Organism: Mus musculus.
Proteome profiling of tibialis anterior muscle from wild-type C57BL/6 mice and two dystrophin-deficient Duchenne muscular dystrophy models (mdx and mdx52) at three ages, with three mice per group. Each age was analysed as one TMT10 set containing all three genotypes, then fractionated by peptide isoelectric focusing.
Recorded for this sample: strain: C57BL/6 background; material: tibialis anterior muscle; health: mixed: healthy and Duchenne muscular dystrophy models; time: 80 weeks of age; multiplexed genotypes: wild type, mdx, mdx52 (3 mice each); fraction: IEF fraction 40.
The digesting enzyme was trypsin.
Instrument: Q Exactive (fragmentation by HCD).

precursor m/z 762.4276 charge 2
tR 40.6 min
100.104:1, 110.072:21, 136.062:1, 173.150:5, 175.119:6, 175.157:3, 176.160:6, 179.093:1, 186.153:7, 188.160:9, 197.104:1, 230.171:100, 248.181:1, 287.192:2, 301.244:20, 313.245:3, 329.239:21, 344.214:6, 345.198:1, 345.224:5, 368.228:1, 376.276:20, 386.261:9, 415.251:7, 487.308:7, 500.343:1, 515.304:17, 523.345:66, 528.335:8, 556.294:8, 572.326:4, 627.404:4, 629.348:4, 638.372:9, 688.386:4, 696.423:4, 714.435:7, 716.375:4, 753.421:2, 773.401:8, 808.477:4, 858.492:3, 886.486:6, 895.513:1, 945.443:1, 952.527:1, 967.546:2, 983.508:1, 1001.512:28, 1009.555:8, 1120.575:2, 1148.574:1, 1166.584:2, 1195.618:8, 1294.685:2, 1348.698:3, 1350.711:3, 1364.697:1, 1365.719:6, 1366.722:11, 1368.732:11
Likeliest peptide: (+229.16)-VGEGGSGIDFK(+229.16) 99%
PTMs: a TMT 6/10/11-plex tag on the N-terminus and a TMT 6/10/11-plex tag on K11; Molecular formula: C62[13C]8H112N14[15N]2O21; Mass error: +0.6 ppm; Intensity explained: 69%; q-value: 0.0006; Protein match: E3 ubiquitin-protein ligase HUWE1 (Huwe1, Q7TMY8); Measured neutral mass: 1522.841 Da; Stretches of unproven order: none
Labelled peaks:
100.104:1 <?>, 110.072:21 <?>, 136.062:1 <?>, 173.150:5 <?>, 175.119:6 <?>, 175.157:3 <?>, 176.160:6 <?>, 179.093:1 <?>, 186.153:7 <?>, 188.160:9 <?>, 197.104:1 <?>, 230.171:100 <whole tag>, 248.181:1 <?>, 287.192:2 <?>, 301.244:20 <a1>, 313.245:3 <?>, 329.239:21 <b1>, 344.214:6 <?>, 345.198:1 <?>, 345.224:5 <?>, 368.228:1 <?>, 376.276:20 <y1>, 386.261:9 <b2>, 415.251:7 <?>, 487.308:7 <a3>, 500.343:1 <?>, 515.304:17 <b3>, 523.345:66 <y2>, 528.335:8 <?>, 556.294:8 <?>, 572.326:4 <b4>, 627.404:4 <?>, 629.348:4 <b5>, 638.372:9 <y3>, 688.386:4 <a6>, 696.423:4 <?>, 714.435:7 <?>, 716.375:4 <b6>, 753.421:2 <p-H2O 2+>, 773.401:8 <b7>, 808.477:4 <y5>, 858.492:3 <a8>, 886.486:6 <b8>, 895.513:1 <y6>, 945.443:1 <?>, 952.527:1 <y7>, 967.546:2 <?>, 983.508:1 <b9-H2O>, 1001.512:28 <b9>, 1009.555:8 <y8>, 1120.575:2 <y9-H2O>, 1148.574:1 <b10>, 1166.584:2 <?>, 1195.618:8 <y10>, 1294.685:2 <?>, 1348.698:3 <?>, 1350.711:3 <?>, 1364.697:1 <?>, 1365.719:6 <?>, 1366.722:11 <?>, 1368.732:11 <?>